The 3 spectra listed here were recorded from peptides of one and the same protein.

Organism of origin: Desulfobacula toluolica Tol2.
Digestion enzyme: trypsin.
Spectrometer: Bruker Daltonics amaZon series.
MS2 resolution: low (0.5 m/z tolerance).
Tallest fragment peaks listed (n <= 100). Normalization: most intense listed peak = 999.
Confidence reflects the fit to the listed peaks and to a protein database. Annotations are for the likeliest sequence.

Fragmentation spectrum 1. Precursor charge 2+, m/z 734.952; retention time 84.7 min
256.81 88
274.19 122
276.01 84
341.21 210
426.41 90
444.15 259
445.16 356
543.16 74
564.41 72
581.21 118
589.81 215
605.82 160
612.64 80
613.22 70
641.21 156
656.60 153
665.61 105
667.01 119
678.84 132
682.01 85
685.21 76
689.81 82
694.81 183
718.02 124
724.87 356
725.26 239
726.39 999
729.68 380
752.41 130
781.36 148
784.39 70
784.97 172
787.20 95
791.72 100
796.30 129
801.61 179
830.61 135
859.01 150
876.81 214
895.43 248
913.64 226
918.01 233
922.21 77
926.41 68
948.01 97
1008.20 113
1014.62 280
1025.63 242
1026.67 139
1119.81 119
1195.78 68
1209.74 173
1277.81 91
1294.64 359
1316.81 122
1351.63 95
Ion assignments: 274.19 y2, 341.21 b3, 426.41 y4-H2O, 444.15 y4, 543.16 y5, 656.60 y6, 685.21 b6, 726.39 precursor-H2O^2+, 784.39 y7, 796.30 b7-NH3, 913.64 y8, 926.41 b8, 1014.62 y9, 1025.63 b9, 1026.67 b9 13C, 1195.78 b11, 1209.74 y11-H2O, 1277.81 b12-NH3, 1294.64 b12
Top candidate: IKVNTEQLVAVVR [very high, 99%]

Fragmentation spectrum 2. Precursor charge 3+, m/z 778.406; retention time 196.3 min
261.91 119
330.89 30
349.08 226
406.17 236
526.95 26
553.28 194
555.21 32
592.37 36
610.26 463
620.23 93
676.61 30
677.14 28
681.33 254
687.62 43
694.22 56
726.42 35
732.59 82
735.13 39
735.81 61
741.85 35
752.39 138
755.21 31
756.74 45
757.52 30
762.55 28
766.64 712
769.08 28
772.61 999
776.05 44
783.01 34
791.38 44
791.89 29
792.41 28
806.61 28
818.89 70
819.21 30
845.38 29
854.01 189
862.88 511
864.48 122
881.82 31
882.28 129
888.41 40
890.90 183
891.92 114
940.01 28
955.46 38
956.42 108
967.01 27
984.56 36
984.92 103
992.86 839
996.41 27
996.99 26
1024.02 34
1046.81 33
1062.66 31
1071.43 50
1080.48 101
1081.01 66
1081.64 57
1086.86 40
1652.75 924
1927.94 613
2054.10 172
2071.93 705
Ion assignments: 349.08 y3, 406.17 y4, 553.28 y5, 592.37 y6-H2O, 610.26 y6, 620.23 b12^2+, 681.33 y7, 752.39 y8, 772.61 precursor-H2O^3+, 791.38 b15^2+, 862.88 b17^2+, 882.28 b18-H2O^2+ or b18-NH3^2+, 890.90 b18^2+, 955.46 b19-H2O^2+, 956.42 b19-NH3^2+, 984.92 b20-NH3^2+, 992.86 b20^2+, 1080.48 b22^2+, 1652.75 b16, 1927.94 b19, 2071.93 b21
Top candidate: DQAGVDLVKELANDLAAGFGSSR [very high, 99%]

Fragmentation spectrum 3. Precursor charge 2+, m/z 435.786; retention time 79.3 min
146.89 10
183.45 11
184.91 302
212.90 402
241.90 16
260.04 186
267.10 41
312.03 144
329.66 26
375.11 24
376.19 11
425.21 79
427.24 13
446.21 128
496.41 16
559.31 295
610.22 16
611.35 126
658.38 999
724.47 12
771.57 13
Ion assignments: 184.91 a2, 212.90 b2, 260.04 y2, 312.03 b3, 329.66 y6^2+, 375.11 y3, 425.21 b4, 446.21 y4, 559.31 y5, 611.35 b6, 658.38 y6, 724.47 b7
Top candidate: VLVIADIK [very high, 99%]

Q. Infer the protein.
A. Electron transfer flavoprotein subunit alpha (bamP, K0NFR0).

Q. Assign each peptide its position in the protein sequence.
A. VLVIADIK (4-11), IKVNTEQLVAVVR (141-153), DQAGVDLVKELANDLAAGFGSSR (211-233).

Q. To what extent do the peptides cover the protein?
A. Covered residues: 44/319 (14%).